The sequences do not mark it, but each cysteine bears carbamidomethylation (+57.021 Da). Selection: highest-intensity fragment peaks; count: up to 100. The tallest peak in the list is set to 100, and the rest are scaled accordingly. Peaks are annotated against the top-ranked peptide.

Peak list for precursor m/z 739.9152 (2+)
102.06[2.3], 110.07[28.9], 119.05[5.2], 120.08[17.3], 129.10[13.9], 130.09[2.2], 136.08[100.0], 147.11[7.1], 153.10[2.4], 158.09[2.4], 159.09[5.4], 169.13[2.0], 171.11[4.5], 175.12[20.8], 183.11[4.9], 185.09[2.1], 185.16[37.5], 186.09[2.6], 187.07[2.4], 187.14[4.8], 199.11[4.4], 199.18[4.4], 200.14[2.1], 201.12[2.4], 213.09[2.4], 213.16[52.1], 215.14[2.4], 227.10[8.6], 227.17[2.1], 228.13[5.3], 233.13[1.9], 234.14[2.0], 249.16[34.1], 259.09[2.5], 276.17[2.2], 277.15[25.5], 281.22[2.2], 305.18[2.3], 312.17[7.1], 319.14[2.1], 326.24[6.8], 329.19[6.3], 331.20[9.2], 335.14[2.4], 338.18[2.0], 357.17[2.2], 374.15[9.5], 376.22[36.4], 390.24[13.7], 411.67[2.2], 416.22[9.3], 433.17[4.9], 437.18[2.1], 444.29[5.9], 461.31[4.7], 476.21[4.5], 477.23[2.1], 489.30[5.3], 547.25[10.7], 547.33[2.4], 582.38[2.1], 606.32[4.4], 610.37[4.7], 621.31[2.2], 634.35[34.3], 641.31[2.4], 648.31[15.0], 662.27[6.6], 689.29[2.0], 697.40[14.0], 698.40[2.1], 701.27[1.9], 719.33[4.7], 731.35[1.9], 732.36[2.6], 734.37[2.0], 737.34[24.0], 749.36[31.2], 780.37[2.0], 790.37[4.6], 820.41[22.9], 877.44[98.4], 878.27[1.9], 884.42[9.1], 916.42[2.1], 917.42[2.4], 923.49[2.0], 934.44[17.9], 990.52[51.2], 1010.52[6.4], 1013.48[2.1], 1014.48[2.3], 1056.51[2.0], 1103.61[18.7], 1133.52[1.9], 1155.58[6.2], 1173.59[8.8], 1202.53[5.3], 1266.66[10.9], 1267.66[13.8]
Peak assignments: 175.12 (y_1), 276.17 (y_2), 634.35 (y_6), 820.41 (y_8), 877.44 (y_9), 990.52 (y_10), 1103.61 (y_11), 1266.66 (y_12), 213.16 (b_2), 376.22 (b_3), 489.30 (b_4), 158.09 (y_1-NH3), 732.36 (y_7-NH3), 185.16 (a_2), 461.31 (a_4), 171.11 (int. LG), 187.07 (int. AD), 187.14 (int. TI-CO), 199.18 (int. LL-CO), 215.14 (int. TI), 227.17 (int. LL), 249.16 (int. LY-CO), 277.15 (int. LY), 357.17 (int. LGAD), 390.24 (int. LYL), 136.08 (immonium Y), 1267.66 (y_12+i)
Matches: {"VLYLLGADSGTITR": "99%"}
Modifications: none | Formula: C66H111N17O21 | Monoisotopic mass: 1477.8140 Da | Error: +1.2 ppm | Matched intensity: 59% | Neutral mass: 1477.816 Da | Residues whose order the peaks leave open: V1-L2, A7-D8, S9-I12

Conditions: The sample comes from Mytilus edulis. Experimental condition: material: digestive gland mitochondria; extract: phosphoprotein enrichment; treatment: hypoxia-reoxygenation (10 min anoxia, 15 min reoxygenation). Proteolysis was carried out with trypsin. The measurements were made on Q Exactive.